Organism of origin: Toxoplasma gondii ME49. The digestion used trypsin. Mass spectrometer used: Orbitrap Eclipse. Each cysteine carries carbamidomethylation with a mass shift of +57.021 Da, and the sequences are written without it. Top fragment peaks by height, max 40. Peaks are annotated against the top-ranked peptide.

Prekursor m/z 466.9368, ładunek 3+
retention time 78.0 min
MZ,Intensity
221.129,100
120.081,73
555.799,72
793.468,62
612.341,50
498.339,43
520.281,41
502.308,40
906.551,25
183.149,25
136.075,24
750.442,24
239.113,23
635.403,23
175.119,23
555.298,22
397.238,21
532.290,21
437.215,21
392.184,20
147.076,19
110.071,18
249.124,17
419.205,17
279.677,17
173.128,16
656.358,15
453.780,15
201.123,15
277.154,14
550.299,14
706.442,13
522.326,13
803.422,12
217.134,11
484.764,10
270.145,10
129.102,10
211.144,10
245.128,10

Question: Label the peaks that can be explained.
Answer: 175.119: y1, 498.339: y4, 635.403: y5, 706.442: y6, 793.468: y7, 397.238: y7^2, 906.551: y8, 453.780: y8^2, 502.308: y9^2, 249.124: b2, 221.129: a2, 173.128: int. LS-28, 183.149: int. PL-28, 201.123: int. LS, 211.144: int. PL, 217.134: int. FP-28, 245.128: int. FP, 110.071: H immonium, 120.081: F immonium

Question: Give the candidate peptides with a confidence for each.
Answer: TFFPLSAHPLIR
Confidence in the match: 99%

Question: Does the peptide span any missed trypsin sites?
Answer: The peptide contains none.

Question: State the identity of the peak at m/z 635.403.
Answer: m/z 635.403 is y5: the last 5 residues (HPLIR), charge 1+.

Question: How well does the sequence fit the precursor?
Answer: With a calculated m/z of 466.9346, the error comes to +4.7 ppm.